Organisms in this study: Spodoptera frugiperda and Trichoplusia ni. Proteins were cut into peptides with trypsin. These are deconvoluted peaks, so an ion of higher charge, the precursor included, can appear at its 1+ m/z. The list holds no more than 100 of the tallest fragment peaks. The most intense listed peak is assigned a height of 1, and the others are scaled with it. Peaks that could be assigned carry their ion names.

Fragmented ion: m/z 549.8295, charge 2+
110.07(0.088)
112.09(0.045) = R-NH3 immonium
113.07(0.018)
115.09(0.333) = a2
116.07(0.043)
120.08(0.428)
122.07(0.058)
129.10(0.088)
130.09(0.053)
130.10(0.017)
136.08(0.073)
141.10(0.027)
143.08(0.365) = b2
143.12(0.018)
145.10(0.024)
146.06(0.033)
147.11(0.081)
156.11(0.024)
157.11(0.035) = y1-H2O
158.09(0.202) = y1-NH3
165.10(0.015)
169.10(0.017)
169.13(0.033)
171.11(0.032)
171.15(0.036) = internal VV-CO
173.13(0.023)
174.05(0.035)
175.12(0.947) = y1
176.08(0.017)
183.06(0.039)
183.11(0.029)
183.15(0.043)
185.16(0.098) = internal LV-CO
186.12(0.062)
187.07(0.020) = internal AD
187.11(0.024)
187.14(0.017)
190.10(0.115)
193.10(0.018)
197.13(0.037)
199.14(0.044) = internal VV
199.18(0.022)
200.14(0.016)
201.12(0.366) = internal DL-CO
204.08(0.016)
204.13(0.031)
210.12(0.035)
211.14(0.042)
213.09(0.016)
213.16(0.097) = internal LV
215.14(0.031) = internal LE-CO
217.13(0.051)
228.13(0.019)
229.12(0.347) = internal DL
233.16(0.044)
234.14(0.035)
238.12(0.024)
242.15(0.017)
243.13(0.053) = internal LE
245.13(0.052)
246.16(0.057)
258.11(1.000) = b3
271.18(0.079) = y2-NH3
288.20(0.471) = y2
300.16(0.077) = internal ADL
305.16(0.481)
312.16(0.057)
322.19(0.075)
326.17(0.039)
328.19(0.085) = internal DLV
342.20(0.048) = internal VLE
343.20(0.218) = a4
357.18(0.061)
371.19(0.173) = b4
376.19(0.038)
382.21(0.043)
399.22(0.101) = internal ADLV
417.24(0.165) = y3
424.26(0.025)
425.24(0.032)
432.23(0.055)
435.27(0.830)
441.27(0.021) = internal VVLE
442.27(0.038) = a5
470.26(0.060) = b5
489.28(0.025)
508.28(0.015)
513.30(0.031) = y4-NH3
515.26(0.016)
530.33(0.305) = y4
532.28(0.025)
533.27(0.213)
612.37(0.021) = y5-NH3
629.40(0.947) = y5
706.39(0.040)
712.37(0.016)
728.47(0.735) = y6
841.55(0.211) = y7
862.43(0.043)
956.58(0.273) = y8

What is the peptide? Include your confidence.
AADLVVLELR [near certain]

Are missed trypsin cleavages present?
None present.

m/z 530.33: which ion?
The peak at m/z 530.33 is the ion y4, which here means the last 4 residues (LELR), charge 1+.